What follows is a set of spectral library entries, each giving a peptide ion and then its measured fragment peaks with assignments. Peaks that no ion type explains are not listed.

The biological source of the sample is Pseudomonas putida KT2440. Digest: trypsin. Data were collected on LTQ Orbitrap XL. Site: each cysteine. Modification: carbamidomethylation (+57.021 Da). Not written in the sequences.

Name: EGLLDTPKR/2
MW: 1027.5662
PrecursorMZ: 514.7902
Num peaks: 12
84.081 86 imm. K-NH3
86.097 100 imm. L/I
175.119 25 y1
187.071 27 b2
300.156 17 b3
365.215 17 y6^2+
400.265 18 y3
421.755 6 y7^2+
501.315 35 y4
505.785 38 p-H2O^2+
616.340 52 y5
729.424 30 y6
Probability correct: 0.99

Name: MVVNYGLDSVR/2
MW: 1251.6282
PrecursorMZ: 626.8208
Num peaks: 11
104.053 11 imm. M
175.119 3 y1
203.121 100 a2
214.118 11 internal VN
231.115 64 b2
361.219 10 y3
476.246 3 y4
646.348 46 y6
809.408 28 y7
923.453 46 y8
1022.520 49 y9
Probability correct: 0.99